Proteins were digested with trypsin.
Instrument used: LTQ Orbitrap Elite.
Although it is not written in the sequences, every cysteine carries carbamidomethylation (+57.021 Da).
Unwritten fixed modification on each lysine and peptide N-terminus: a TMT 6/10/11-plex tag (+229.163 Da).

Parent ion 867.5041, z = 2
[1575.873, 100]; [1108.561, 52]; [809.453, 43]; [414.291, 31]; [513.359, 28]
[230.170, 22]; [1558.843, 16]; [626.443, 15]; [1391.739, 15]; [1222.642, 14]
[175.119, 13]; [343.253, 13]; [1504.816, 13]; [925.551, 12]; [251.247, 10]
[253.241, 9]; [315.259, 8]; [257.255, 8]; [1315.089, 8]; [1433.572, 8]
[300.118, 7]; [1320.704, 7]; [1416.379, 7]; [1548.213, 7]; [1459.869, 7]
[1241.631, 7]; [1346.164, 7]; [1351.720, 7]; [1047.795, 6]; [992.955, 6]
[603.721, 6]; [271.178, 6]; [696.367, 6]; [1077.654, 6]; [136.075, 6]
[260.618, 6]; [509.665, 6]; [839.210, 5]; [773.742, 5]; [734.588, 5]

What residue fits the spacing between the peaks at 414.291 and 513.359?
Spacing 99.068 -> valine (V), residue mass 99.068.

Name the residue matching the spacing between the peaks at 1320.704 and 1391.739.
That is a gap of 71.035, so it matches alanine (A) (residue mass 71.037).

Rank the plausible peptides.
  LAVLPSDIGTSYIR - 99%

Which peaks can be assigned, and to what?
- 136.08: immonium Y
- 175.12: y1
- 230.17: intact tag
- 271.18: y2-NH3
- 300.12: int. PSD
- 315.26: a1
- 343.25: b1
- 414.29: b2
- 513.36: b3
- 626.44: b4
- 696.37: y6
- 809.45: y7
- 925.55: b7
- 1077.65: b9-H2O
- 1108.56: y10
- 1320.70: y12
- 1391.74: y13

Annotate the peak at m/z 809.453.
m/z 809.453 represents y7, namely the last 7 residues (IGTSYIR), charge 1+.

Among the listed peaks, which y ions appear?
y1, y6, y7, y10, y12 and y13.

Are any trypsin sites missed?
Count: 0.